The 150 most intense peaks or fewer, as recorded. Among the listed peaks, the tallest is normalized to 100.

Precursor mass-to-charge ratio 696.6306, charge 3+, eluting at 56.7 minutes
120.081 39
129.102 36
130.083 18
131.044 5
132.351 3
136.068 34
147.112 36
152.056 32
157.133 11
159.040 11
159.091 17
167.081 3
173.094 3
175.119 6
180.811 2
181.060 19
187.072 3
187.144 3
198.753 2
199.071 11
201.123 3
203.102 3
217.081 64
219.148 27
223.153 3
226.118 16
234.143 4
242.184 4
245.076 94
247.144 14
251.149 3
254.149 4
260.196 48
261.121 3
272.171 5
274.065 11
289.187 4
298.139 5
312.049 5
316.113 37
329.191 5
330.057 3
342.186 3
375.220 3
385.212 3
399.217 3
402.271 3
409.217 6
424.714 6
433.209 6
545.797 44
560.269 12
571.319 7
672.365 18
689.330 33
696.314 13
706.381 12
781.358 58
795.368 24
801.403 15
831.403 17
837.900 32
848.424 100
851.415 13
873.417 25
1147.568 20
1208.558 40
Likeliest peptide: DEALS[+79.9663]DGDDLRDFPSDLK
How sure: confident, 99%
Competing matches: nothing close
Calculated mass: 2086.8732 Da
Precursor mass error: -1.6 ppm
Matched intensity: 48%
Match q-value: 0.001
From protein: DNA repair protein complementing XP-C cells (XPC, Q01831)
Observed mass: 2086.870 Da
Stretches of unproven order: D1-E2, L4-D6, G7-D9, L10-D12, F13-S15
Annotated peaks: 120.081 F immonium, 129.102 y1-H2O+, 147.112 y1+, 217.081 a2+, 242.184 y2-H2O+, 245.076 b2+, 260.196 y2+, 316.113 b3+, 375.220 y3+, 545.797 y9++, 689.330 y12++, 706.381 y6+, 781.358 y14-H3PO4++, 837.900 y15-H3PO4++, 873.417 y16-H3PO4++

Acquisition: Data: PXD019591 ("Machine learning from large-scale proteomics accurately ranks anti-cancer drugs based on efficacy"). The sample was sourced from Homo sapiens. Conditions of this sample: material: cancer cell line. Peptides were produced with trypsin as the protease. The instrument was Q Exactive Plus.